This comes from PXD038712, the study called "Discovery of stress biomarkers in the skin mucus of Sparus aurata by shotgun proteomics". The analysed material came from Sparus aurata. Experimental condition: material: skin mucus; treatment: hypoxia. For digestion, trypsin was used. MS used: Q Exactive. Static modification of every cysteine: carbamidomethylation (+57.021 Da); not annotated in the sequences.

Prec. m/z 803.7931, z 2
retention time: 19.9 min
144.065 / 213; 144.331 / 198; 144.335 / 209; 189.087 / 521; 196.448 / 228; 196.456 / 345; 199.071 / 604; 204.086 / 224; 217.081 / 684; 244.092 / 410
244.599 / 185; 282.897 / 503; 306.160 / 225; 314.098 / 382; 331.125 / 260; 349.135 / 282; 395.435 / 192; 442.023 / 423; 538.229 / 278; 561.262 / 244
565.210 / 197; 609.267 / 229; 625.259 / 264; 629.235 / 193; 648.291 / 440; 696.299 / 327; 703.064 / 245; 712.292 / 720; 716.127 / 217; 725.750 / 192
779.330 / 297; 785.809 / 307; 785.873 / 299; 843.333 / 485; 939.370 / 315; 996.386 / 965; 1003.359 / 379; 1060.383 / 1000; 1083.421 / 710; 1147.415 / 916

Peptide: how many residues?
Peptide length = 14 residues.

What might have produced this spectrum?
DTDQSGCMSSSEM[Oxidation]R [95%]

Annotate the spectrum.
189.09 a2; 199.07 b2-H2O; 217.08 b2; 244.09 internal DQ; 314.10 b3-H2O; 331.13 internal DQS; 538.23 y4; 561.26 y5-CH4SO; 565.21 y10-H2O++; 625.26 y5; 629.24 y11-H2O++; 648.29 y6-CH4SO; 712.29 y6; 779.33 y7-CH4SO; 843.33 y7; 939.37 y8-CH4SO; 996.39 y9-CH4SO; 1003.36 y8; 1060.38 y9; 1083.42 y10-CH4SO; 1147.42 y10

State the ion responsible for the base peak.
You are looking at y9 at m/z 1060.383, which corresponds to the last 9 residues (GCMSSSEMR), charge 1+.

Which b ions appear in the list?
b2.

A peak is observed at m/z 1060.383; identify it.
The ion y9 gives the peak at m/z 1060.383; it corresponds to the last 9 residues (GCMSSSEMR), charge 1+.